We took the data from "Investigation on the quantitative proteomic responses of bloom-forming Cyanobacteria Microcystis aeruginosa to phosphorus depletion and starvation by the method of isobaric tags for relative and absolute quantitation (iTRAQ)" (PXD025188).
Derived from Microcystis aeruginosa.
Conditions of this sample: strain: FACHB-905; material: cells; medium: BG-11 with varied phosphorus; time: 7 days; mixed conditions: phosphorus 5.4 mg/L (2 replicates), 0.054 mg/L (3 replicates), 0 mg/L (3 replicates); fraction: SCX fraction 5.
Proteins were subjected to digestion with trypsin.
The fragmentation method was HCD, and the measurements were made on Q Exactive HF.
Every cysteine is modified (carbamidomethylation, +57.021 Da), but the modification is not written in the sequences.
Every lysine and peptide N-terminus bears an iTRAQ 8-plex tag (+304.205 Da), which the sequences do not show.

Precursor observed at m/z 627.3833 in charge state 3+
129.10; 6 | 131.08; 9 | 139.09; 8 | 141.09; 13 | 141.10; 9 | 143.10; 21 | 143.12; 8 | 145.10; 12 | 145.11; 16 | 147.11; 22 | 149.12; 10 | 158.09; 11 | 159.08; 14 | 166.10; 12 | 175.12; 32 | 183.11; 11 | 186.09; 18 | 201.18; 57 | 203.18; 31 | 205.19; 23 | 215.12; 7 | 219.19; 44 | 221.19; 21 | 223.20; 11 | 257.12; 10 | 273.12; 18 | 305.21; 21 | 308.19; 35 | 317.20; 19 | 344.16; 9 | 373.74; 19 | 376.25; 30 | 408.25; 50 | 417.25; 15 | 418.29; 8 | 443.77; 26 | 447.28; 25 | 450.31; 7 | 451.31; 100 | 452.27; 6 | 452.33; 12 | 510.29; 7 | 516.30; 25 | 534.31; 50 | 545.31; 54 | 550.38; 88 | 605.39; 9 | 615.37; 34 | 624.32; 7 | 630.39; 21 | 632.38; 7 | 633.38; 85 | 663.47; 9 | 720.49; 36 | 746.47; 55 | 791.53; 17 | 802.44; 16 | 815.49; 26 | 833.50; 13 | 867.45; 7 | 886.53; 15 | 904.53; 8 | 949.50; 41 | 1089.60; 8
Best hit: AASVISANAAGIVK (near certain)
Modified residues: only the fixed ones; Protein: Allophycocyanin beta subunit (apcB, B0JRU8); Protein positions: 40-53; Taxon: Microcystis aeruginosa; Order not shown by the fragments: N8-A9
Marked peaks:
131.08 → internal AS-CO
158.09 → internal AN-CO
159.08 → internal AS
186.09 → internal AN
257.12 → internal ANA
273.12 → internal SAN
305.21 → tag ion
344.16 → internal SANA
376.25 → b1
447.28 → b2
451.31 → y1
516.30 → b3-H2O
534.31 → b3
550.38 → y2
605.39 → a4
615.37 → b4-H2O
633.38 → b4
663.47 → y3
720.49 → y4
746.47 → b5
791.53 → y5
815.49 → b6-H2O
833.50 → b6
886.53 → b7-H2O
904.53 → b7